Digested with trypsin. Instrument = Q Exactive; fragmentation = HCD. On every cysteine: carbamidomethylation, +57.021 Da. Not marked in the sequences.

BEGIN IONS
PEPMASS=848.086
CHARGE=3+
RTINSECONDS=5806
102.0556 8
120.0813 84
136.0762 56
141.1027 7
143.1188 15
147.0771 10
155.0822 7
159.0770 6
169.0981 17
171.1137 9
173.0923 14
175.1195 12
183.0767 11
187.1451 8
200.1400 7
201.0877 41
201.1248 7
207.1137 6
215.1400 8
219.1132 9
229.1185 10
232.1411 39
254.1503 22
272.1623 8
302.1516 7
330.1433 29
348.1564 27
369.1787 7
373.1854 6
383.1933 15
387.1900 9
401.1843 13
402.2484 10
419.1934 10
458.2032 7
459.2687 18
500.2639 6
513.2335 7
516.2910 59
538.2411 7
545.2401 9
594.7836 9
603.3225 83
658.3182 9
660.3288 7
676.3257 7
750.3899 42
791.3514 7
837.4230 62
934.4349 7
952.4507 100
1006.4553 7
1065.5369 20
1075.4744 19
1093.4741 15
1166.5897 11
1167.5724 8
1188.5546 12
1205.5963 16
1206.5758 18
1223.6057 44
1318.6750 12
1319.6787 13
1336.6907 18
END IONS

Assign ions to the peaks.
- 175.1195: y1
- 232.1411: y2
- 402.2484: y4
- 459.2687: y5
- 516.2910: y6
- 603.3225: y7
- 750.3899: y8
- 837.4230: y9
- 952.4507: y10
- 1065.5369: y11
- 1166.5897: y12
- 1223.6057: y13
- 1336.6907: y14
- 201.0877: b2
- 348.1564: b3
- 419.1934: b4
- 676.3257: b7
- 1006.4553: b10
- 1093.4741: b11
- 1206.5758: b12
- 934.4349: y10-H2O
- 1205.5963: y13-H2O
- 1318.6750: y14-H2O
- 660.3288: y14-NH3++
- 183.0767: b2-H2O
- 330.1433: b3-H2O
- 401.1843: b4-H2O
- 458.2032: b5-H2O
- 545.2401: b6-H2O
- 658.3182: b7-H2O
- 1075.4744: b11-H2O
- 1188.5546: b12-H2O
- 102.0556: a1
- 173.0923: a2
- 143.1188: internal-LG-CO
- 159.0770: internal-GT
- 171.1137: internal-LG
- 187.1451: internal-TL-CO
- 201.1248: internal-SL
- 215.1400: internal-TL
- 219.1132: internal-AF
- 229.1185: internal-LD
- 254.1503: internal-LGT-H2O
- 272.1623: internal-LGT
- 387.1900: internal-GTLD
- 120.0813: imm(F)
- 1319.6787: y14-H2O 13C

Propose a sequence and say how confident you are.
EAFAGSLDTNSILGTLDSFSGGGIGR
Probability: 99%

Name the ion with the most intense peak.
m/z 952.4507: y10, the last 10 residues (DSFSGGGIGR), charge 1+.

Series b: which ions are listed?
b2, b3, b4, b7, b10, b11 and b12.

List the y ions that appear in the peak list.
y1, y2, y4, y5, y6, y7, y8, y9, y10, y11, y12, y13 and y14.

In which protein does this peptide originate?
CpSecY (Mp_1g15830, A0AAF6AQL7), residues 177 to 202 (shared; other genes: 1).